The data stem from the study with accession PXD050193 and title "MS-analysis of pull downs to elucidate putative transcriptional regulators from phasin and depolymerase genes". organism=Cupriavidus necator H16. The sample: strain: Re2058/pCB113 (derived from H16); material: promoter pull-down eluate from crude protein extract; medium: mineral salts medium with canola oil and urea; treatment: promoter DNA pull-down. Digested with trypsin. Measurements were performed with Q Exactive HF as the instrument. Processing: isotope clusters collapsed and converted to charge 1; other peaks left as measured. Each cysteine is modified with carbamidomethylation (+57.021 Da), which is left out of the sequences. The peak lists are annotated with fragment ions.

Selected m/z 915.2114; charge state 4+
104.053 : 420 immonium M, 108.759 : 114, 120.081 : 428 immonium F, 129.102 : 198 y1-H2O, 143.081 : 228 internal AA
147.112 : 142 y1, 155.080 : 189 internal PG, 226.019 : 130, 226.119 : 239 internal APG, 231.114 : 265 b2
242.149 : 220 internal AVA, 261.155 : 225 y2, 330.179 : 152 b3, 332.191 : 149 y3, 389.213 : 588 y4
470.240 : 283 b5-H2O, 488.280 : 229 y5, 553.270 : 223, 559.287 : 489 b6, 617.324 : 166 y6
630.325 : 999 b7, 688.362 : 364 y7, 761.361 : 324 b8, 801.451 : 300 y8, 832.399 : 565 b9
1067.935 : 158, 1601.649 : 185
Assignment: (+26)-FGVSAAAMAVAAAPGAGGAAAAEEQTEFNVILAEVGANK (prob. 0.40); anything else (prob. 0.60)